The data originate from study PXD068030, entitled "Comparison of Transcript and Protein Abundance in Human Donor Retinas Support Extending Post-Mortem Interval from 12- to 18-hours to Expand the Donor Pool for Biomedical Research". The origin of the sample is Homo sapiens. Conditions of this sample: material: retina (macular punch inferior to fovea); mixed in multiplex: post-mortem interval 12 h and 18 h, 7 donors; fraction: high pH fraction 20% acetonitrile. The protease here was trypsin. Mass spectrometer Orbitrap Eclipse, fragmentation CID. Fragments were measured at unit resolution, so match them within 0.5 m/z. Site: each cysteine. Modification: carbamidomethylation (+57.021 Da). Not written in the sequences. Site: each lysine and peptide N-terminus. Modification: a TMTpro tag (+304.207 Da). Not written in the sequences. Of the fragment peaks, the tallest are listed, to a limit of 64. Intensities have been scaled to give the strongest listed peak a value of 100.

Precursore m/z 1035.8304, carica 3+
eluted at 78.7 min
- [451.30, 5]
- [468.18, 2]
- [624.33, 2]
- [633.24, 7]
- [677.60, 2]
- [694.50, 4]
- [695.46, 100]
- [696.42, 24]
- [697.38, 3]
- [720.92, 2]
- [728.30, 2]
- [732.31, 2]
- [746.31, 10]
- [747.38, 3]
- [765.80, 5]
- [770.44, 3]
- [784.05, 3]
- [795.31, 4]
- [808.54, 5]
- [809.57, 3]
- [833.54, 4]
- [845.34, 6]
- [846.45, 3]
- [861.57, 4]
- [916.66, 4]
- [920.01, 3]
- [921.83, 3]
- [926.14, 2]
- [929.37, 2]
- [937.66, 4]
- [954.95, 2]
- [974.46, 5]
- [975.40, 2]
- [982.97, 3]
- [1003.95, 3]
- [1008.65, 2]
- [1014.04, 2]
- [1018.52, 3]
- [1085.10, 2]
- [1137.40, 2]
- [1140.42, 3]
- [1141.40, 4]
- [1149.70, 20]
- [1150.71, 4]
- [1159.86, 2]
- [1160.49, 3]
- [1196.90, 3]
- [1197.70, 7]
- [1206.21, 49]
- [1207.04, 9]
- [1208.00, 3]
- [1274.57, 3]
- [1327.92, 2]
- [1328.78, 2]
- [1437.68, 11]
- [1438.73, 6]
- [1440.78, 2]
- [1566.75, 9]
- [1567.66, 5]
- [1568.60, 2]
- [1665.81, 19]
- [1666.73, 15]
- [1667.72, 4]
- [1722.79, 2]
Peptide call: YGVYEDENYEVGSDDEEIPFK - 99%
PTMs: only the fixed ones; Molecular formula: C127[13C]14H203N25[15N]4O49; Theoretical neutral mass: 3104.4636 Da; Explained intensity: 68%; Backbone bonds with an ion: 12 of 20; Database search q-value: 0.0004; Observed mass: 3104.469 Da; Residues the ladder does not order: G2-V3, Y4-E7, S13-E16, P19-F20
Fragment annotation: y1 at 451.30, b1 at 468.18, b3 at 624.33, y3 at 695.46, y3 isotope at 696.42, y10^2 at 720.92, b10^2 at 784.05, y4 at 808.54, y4 isotope at 809.57, b11^2 at 833.54, y5 at 937.66, b16^2 at 1085.10, b17^2 at 1149.70, b7 at 1160.49, b18^2 at 1206.21, b8 at 1274.57, b9 at 1437.68, b9 isotope at 1438.73, y10 at 1440.78, b10 at 1566.75, b10 isotope at 1567.66, b11 at 1665.81, b11 isotope at 1666.73, b12 at 1722.79